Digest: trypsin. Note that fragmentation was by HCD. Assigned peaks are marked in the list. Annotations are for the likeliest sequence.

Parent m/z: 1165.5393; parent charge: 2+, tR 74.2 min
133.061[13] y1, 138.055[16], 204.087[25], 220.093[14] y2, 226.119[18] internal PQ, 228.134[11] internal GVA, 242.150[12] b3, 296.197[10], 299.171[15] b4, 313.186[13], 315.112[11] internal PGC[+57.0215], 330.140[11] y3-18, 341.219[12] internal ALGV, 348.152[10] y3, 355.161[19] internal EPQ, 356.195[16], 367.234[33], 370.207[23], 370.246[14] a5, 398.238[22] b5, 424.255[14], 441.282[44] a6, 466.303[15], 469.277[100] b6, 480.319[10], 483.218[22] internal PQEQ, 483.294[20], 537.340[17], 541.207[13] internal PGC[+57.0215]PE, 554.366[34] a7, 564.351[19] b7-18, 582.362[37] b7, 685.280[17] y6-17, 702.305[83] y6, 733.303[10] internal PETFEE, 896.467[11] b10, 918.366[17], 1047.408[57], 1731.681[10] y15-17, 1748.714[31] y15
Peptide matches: {"GALGVAIPGC[+57.0215]PETFEEPQEQSN": 0.90}
Mods: carbamidomethylation on C10; Molecular formula: C99H152N26O37S; Calculated monoisotopic mass: 2329.0532 Da; Precursor mass error: +4.6 ppm; Bonds covered: 10 of 21; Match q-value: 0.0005; Termini: one end was not made by the enzyme; Order taken from the database: G1-L3, P8-C10, P11-E16, P17-E19